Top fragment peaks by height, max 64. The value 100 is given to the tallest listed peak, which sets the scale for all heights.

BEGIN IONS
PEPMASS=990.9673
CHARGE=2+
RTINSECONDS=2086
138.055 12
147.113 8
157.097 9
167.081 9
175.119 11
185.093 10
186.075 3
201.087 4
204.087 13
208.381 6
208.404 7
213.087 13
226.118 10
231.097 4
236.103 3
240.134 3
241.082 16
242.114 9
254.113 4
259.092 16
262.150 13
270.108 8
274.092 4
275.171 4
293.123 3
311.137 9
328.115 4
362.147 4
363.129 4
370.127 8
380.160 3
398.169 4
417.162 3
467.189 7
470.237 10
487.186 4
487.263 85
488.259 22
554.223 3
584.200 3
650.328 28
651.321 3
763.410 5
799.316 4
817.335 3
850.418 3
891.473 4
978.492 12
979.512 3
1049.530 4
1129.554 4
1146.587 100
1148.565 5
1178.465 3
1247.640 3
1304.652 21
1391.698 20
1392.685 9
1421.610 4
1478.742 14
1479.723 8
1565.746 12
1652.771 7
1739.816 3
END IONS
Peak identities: 175.119 -> y1 +R | 262.150 -> y2 +S | 487.263 -> y4 +PQ | 650.328 -> y5 +Y | 763.410 -> y6 +L | 891.473 -> y7 +Q | 978.492 -> y8 +S | 1049.530 -> y9 +A | 1146.587 -> y10 +P | 1247.640 -> y11 +T | 1304.652 -> y12 +G | 1391.698 -> y13 +S | 1478.742 -> y14 +S | 1565.746 -> y15 +S | 1652.771 -> y16 +S | 1739.816 -> y17 +S | 242.114 -> b3 +SGP | 470.237 -> y4-NH3 | 1129.554 -> y10-NH3 | 311.137 -> b4-H2O | 398.169 -> b5-H2O | 817.335 -> b10-H2O | 157.097 -> int. PS-CO | 167.081 -> int. PS-H2O | 185.093 -> int. PS | 226.118 -> int. PQ
Peptide call: SGPSSSSSGTPASQLYPQSR
Match probability: 99%
PTMs: none
Molecular formula: C81H129N25O33
Monoisotopic mass: 1979.9185 Da
Matched intensity: 64%
Bond coverage: 16 of 19
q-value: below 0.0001
Observed mass: 1979.920 Da
Residues the ladder does not order: S1-P3, P17-Q18

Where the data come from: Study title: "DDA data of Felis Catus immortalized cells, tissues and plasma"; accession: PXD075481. The origin of the sample is Felis catus. Conditions of this sample: material: brain tissue; health: healthy. The protease here was trypsin. Spectra from Q Exactive HF, fragmentation method HCD.